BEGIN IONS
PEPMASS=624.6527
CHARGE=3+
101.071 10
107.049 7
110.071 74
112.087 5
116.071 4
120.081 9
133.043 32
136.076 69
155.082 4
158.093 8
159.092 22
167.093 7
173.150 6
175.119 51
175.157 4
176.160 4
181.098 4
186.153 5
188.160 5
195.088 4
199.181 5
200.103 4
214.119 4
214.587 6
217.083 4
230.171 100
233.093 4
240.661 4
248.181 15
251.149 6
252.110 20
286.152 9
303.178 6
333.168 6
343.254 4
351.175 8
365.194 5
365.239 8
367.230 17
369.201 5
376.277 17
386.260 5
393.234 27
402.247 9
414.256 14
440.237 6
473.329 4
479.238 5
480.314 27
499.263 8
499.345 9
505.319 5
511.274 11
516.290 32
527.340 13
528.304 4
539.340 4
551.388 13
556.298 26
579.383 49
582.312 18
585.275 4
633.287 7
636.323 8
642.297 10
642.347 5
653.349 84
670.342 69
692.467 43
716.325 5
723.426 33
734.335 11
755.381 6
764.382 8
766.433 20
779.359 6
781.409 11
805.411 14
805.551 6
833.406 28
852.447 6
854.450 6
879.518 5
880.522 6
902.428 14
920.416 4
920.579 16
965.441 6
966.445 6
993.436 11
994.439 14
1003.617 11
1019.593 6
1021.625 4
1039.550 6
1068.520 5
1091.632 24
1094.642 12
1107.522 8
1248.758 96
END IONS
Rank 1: (+229.16)-YYNYC(+57.02)LIHNVQR
Reliability: firm
Elemental formula: C82[13C]4H127N22[15N]O22S
Monoisotopic mass: 1870.9351 Da
Precursor mass error: +0.6 ppm
Explained intensity: 49%
Bonds covered: 11 of 11
From protein: Peptidyl-prolyl cis-trans isomerase-like 4 (PPIL4, Q8WUA2)
Protein positions: 36-47
Neutral mass: 1870.936 Da
Order not shown by the fragments: none
Explained peaks:
* 101.071 = immonium Q
* 110.071 = immonium H
* 112.087 = immonium R-NH3
* 133.043 = immonium C(cam)
* 136.076 = immonium Y
* 158.093 = y1-NH3
* 175.119 = y1
* 230.171 = intact tag
* 286.152 = y2-NH3
* 303.178 = y2
* 365.194 = internal IHN
* 365.239 = a1
* 393.234 = b1
* 402.247 = y3
* 479.238 = internal HNVQ
* 499.263 = y4-NH3
* 516.290 = y4
* 528.304 = a2
* 556.298 = b2
* 636.323 = y5-NH3
* 642.347 = a3
* 653.349 = y5
* 670.342 = b3
* 766.433 = y6
* 805.411 = a4
* 833.406 = b4
* 879.518 = y7
* 965.441 = a5
* 966.445 = a5 iso1
* 993.436 = b5
* 1039.550 = y8

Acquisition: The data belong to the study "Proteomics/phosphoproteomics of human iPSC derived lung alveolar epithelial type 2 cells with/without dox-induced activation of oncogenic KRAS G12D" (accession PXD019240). The biological source of the sample is Homo sapiens. The sample: strain: iPSC line with NKX2-1 GFP and SFTPC tdTomato reporters; material: iPSC-derived alveolar epithelial type 2 cells; genotype: doxycycline-inducible KRAS G12D in AAVS1; extract: whole proteome; tmt mix: doxycycline vs vehicle. enzyme=trypsin. The mass spectrometer used for acquisition was Q Exactive HF-X. Multiply charged fragments may be listed at their singly charged m/z, since the data were charge-deconvoluted.